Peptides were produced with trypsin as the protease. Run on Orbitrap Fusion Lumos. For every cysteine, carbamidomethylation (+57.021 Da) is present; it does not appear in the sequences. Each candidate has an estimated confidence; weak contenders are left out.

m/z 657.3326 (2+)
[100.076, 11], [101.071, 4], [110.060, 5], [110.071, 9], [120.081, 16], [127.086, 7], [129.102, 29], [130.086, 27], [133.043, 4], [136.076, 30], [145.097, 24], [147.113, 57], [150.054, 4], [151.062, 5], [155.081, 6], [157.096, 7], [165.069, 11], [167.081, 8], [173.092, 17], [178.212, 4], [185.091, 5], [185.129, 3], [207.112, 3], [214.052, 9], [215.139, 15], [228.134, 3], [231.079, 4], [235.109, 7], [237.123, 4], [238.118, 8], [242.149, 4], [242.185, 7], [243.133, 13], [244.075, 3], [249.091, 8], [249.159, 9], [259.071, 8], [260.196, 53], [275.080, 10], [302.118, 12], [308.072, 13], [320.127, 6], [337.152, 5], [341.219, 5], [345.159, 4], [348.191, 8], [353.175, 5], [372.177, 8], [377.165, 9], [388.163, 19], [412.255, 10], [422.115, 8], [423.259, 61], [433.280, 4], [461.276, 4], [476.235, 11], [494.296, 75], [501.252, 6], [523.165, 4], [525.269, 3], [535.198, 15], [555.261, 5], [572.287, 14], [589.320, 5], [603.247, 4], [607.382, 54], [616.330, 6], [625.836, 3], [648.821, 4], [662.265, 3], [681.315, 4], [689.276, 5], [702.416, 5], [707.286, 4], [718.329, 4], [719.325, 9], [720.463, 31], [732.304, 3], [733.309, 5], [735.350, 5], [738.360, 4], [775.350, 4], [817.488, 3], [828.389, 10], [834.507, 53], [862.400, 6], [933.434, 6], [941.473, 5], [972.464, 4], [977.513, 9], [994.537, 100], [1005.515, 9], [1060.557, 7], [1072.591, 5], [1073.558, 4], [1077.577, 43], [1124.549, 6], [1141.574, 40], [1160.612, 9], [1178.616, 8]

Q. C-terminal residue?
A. Lysine, i.e. K.

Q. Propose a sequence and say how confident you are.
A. ATM[+15.9949]CNLLAYLK, very high

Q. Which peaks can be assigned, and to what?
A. y1-H2O (129.102), y1-NH3 (130.086), Imm-C(cam) (133.043), Imm-Y (136.076), a2 (145.097), y1 (147.113), b2-H2O (155.081), b2 (173.092), int LA (185.129), int AY-CO (207.112), int NL (228.134), int TM[+15.9949]-H2O (231.079), int AY (235.109), y2-H2O (242.185), int TM[+15.9949] (249.091), y2 (260.196), int CN (275.080), b3-H2O (302.118), int M[+15.9949]C (308.072), b3 (320.127), int NLL (341.219), int LAY (348.191), int CNL (388.163), int NLLA (412.255), int M[+15.9949]CN (422.115), y3 (423.259), int LLAY (461.276), y4 (494.296), int CNLL (501.252), int TM[+15.9949]CN (523.165), int M[+15.9949]CNL (535.198), y5 (607.382), prec-NH3++ (648.821), b6-H2O (689.276), b6 (707.286), y6 (720.463), y7-NH3 (817.488), y7 (834.507), y8-NH3 (977.513), y8 (994.537), y9-CH4SO (1077.577), y9-NH3 (1124.549), y9 (1141.574), y10-CH4SO (1178.616)

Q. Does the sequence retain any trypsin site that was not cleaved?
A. The peptide contains none.